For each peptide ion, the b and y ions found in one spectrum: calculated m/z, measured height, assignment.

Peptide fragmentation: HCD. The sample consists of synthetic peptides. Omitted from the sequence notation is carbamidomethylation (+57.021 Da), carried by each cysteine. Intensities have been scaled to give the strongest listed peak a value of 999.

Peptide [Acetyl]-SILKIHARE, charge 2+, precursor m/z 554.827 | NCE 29
    [148.06]=10 = y1
    [243.13]=350 = b2
    [256.63]=10 = y4 2+
    [304.16]=60 = y2
    [313.17]=20 = y5 2+
    [356.22]=260 = b3
    [375.20]=190 = y3
    [377.22]=300 = y6 2+
    [433.76]=430 = y7 2+
    [481.30]=170 = b8 2+
    [484.31]=40 = b4
    [490.31]=360 = y8 2+
    [512.26]=719 = y4
    [597.40]=160 = b5
    [625.34]=999 = y5
    [734.46]=50 = b6
    [753.44]=719 = y6
    [805.49]=20 = b7
    [866.52]=250 = y7
    [979.60]=10 = y8

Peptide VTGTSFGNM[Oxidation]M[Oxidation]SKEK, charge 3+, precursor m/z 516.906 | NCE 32
    [147.11]=140 = y1
    [201.12]=480 = b2
    [258.14]=90 = b3
    [276.16]=110 = y2
    [393.18]=30 = y6 2+
    [404.25]=60 = y3
    [450.20]=50 = y7 2+
    [478.71]=150 = y8 2+
    [491.28]=80 = y4
    [552.25]=310 = y9 2+
    [595.76]=400 = y10 2+
    [637.28]=50 = b12 2+
    [638.32]=80 = y5
    [646.29]=160 = y11 2+
    [674.80]=999 = y12 2+
    [725.32]=719 = y13 2+
    [785.35]=60 = y6
    [899.40]=70 = y7
    [956.42]=350 = y8
    [1103.49]=120 = y9
    [1190.52]=70 = y10

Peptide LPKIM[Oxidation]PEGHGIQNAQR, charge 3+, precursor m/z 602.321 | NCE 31
    [175.12]=296 = y1
    [211.14]=222 = b2
    [303.18]=37 = y2
    [339.24]=259 = b3
    [374.21]=74 = y3
    [452.32]=111 = b4
    [462.24]=185 = y8 2+
    [488.26]=259 = y4
    [490.75]=185 = y9 2+
    [510.27]=74 = b9 2+
    [538.78]=185 = b10 2+
    [555.28]=74 = y10 2+
    [599.36]=37 = b5
    [603.80]=999 = y11 2+
    [616.32]=629 = y5
    [659.35]=148 = b12 2+
    [677.32]=370 = y12 2+
    [716.37]=37 = b13 2+
    [729.40]=185 = y6
    [733.86]=370 = y13 2+
    [786.42]=814 = y7
    [797.91]=444 = y14 2+
    [846.44]=296 = y15 2+
    [882.48]=37 = b8
    [923.48]=37 = y8
    [980.50]=185 = y9
    [1206.60]=296 = y11